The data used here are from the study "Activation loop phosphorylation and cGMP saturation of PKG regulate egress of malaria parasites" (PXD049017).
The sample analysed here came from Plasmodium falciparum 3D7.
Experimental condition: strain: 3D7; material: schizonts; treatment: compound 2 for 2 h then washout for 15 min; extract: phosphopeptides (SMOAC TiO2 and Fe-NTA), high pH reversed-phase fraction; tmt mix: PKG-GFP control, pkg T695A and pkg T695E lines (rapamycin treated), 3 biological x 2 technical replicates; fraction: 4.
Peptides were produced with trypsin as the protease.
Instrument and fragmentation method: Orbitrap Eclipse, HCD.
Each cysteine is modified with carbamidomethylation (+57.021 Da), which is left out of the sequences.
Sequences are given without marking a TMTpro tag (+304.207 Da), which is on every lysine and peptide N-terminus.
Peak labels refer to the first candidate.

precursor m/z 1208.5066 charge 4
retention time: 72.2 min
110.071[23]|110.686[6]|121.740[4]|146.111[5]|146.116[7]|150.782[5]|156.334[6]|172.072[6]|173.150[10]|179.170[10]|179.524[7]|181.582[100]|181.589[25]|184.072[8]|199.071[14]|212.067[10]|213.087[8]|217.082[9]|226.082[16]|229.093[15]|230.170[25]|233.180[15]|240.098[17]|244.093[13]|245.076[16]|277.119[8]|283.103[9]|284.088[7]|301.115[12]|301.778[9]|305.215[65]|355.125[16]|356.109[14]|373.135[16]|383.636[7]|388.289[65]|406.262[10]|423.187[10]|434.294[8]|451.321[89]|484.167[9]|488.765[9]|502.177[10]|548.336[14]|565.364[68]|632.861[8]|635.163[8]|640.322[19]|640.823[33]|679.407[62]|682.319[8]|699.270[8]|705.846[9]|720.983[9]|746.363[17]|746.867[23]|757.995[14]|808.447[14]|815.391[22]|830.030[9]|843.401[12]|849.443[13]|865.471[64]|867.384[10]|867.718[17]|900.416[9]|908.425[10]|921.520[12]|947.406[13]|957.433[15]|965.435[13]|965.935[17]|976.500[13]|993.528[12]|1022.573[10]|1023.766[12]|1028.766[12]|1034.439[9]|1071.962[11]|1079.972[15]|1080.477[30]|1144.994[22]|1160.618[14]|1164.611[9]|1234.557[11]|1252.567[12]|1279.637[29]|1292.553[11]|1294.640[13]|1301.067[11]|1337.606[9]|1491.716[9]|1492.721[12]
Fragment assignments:
451.32	y1 +K
565.36	y2 +N
679.41	y3 +N
808.45	y4 +E
865.47	y5 +G
993.53	y6 +Q
921.52	b5
1164.61	b7 +EN
1279.64	b8 +D
640.32	b8 2+
434.29	y1-NH3
548.34	y2-NH3
976.50	y6-NH3
1491.72	b10-H3PO4
746.36	b10-H3PO4 2+
843.40	b12-H3PO4 2+
965.44	b14-H3PO4 2+
1079.97	b16-H3PO4 2+
283.10	int GNE-H2O
301.12	int GNE
355.13	int EQD-H2O
373.14	int EQD
502.18	int DEEQ
110.07	H immonium
305.22	whole tag
746.87	b10-H3PO4 2+ isotope
965.94	b14-H3PO4 2+ isotope
1080.48	b16-H3PO4 2+ isotope
1492.72	b10-H3PO4 isotope
Peptide: RNFAQENDET[+79.9663]HGEDNDELT[+79.9663]DEEQDELGNEQGENNK (strong, 90%)
Modified residues: phosphorylation on T10 and phosphorylation on T19; Chemical formula: C176[13C]14H292N52[15N]4O87P2; Matched intensity: 45%; Bonds covered: 9 of 34; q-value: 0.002; Protein: Rab GTPase activator, putative (PF3D7_1467900, Q8IKF8); Organism: Plasmodium falciparum; Precursor neutral mass: 4829.997 Da; Order not shown by the fragments: R1-Q5, E6-N7, E9-E29